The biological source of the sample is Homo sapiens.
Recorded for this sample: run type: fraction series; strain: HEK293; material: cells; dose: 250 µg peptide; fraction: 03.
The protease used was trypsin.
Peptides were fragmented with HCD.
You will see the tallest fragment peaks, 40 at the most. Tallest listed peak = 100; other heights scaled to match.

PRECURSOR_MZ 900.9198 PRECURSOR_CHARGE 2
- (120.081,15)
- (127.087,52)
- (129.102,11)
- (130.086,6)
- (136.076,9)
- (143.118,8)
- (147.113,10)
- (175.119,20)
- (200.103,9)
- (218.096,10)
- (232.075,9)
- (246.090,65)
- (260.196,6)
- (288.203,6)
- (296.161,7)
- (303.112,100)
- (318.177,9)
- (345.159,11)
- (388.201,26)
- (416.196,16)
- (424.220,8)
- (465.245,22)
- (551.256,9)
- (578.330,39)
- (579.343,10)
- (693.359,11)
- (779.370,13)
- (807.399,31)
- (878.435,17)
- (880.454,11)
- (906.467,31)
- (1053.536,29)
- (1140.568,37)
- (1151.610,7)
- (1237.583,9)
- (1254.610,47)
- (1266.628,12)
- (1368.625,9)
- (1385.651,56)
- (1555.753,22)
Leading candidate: [Carbamyl]-AMGIMNSFLNDIFER (0.99)
Elemental formula: C78H121N21O24S2
Calculated monoisotopic mass: 1799.8335 Da
Matched intensity: 59%
Observed mass: 1799.825 Da
Order not fixed by the main ion series: A1-M2, L9-E14
What each peak is:
175.119  y1
906.467  y7
1053.536  y8
1140.568  y9
1254.610  y10
1385.651  y11
1555.753  y13
246.090  b2
303.112  b3
416.196  b4
1237.583  y10-NH3
1368.625  y11-NH3
218.096  a2
388.201  a4
120.081  Imm-F